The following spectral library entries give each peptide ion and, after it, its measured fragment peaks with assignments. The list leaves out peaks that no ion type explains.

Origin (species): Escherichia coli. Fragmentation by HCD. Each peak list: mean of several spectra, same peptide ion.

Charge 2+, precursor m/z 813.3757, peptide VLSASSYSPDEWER
136.076 : 21 (Y immonium)
173.128 : 5 (internal-LS-CO)
175.119 : 31 (y1+)
183.113 : 5 (internal-LS-H2O)
185.165 : 100 (a2+)
201.123 : 13 (internal-LS)
213.160 : 67 (b2+)
282.181 : 31 (b3-H2O+)
300.192 : 26 (b3+)
304.162 : 7 (y2+)
353.219 : 16 (b4-H2O+)
440.253 : 5 (b5-H2O+)
490.240 : 15 (y3+)
619.282 : 29 (y4+)
734.312 : 5 (y5+)
831.362 : 82 (y6+)
918.395 : 93 (y7+)
1081.458 : 58 (y8+)
1168.487 : 60 (y9+)
1237.516 : 6 (y10-H2O+)
1255.523 : 76 (y10+)
1326.561 : 26 (y11+)
1395.584 : 7 (y12-H2O+)
1413.593 : 81 (y12+)
Probability: 0.99

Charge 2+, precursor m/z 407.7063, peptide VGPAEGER
127.086 : 20 (internal-GP-CO)
129.101 : 38 (a2+)
141.102 : 18 (internal-PA-CO)
155.081 : 18 (internal-GP)
157.096 : 11 (b2+)
169.096 : 14 (internal-PA)
175.118 : 37 (y1+)
329.659 : 100 (y6++)
358.172 : 17 (y7++)
361.182 : 27 (y3+)
472.218 : 11 (y4-H2O+)
490.223 : 58 (y4+)
561.259 : 97 (y5+)
658.310 : 29 (y6+)
715.333 : 56 (y7+)
Probability: 0.99

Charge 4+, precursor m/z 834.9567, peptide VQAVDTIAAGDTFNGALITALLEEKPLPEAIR
243.109 : 15 (internal-NGA)
243.135 : 14 (internal-LE)
244.093 : 17 (internal-AGD)
299.172 : 45 (b3+)
315.131 : 12 (internal-AAGD)
359.241 : 11 (y3+)
398.241 : 13 (b4+)
401.206 : 12 (internal-DTIA)
585.339 : 30 (y5+)
596.306 : 15 (b6-H2O+)
614.316 : 27 (b6+)
709.391 : 17 (b7-H2O+)
727.403 : 21 (b7+)
780.423 : 12 (b8-H2O+)
790.461 : 30 (y14++)
795.476 : 100 (y7+)
798.442 : 18 (b8+)
847.001 : 35 (y15++)
903.544 : 33 (y16++)
923.571 : 31 (y8+)
939.062 : 14 (y17++)
967.576 : 40 (y18++)
1024.597 : 44 (y19++)
1052.614 : 27 (y9+)
1098.130 : 22 (y20++)
1181.656 : 40 (y10+)
1234.678 : 18 (y23++)
1294.744 : 36 (y11+)
1407.823 : 20 (y12+)
1478.862 : 17 (y13+)
1579.911 : 33 (y14+)
1692.990 : 15 (y15+)
Probability: 0.99

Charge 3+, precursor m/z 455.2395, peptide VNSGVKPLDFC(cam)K
120.081 : 55 (F immonium)
129.102 : 100 (y1-H2O+)
130.086 : 22 (y1-NH3+)
133.043 : 9 (C(cam) immonium)
147.113 : 34 (y1+)
197.093 : 11 (b2-NH3+)
214.119 : 13 (b2+)
259.104 : 8 (internal-NSG)
307.143 : 14 (y2+)
569.237 : 9 (y4+)
575.799 : 19 (y10++)
624.309 : 19 (y11-NH3++)
632.821 : 16 (y11++)
779.375 : 48 (y6+)
907.468 : 9 (y7+)
Probability: 0.99